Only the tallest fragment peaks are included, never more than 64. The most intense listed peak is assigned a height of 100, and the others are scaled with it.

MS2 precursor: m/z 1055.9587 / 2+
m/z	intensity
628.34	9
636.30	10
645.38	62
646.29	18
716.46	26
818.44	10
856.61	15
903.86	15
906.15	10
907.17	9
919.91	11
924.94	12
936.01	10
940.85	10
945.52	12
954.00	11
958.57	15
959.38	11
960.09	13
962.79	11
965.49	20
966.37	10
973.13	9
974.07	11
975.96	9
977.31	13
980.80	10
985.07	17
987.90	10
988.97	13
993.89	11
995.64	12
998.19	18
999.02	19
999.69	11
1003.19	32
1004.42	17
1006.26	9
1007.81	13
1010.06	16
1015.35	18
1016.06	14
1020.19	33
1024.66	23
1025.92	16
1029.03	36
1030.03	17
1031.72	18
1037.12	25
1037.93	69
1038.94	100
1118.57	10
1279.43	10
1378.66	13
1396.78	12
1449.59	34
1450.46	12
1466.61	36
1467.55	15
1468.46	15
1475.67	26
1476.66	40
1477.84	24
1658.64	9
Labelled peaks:
y6	645.38
y7	716.46
y9	1003.19
y12	1378.66
y13	1475.67
b5	636.30
b12	1466.61
y6-NH3	628.34
b8-NH3	977.31
b12-NH3	1449.59
y6+i	646.29
b12-NH3+i	1450.46
b12+i	1467.55
Shortlist:
#1 DYNENPNFNWTAPTNGEK - high, 90%
Modified residues: none
Cleavages seen: 5 of 17
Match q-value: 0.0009
Neutral mass: 2109.903 Da

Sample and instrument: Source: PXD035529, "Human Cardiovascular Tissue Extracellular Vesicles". Conditions of this sample: organism: Homo sapiens; material: carotid artery tissue extracellular vesicles. The proteins underwent trypsin digestion. Instrument = Orbitrap Fusion Lumos; fragmentation = CID. The fragment scans are low resolution (about ±0.5 m/z).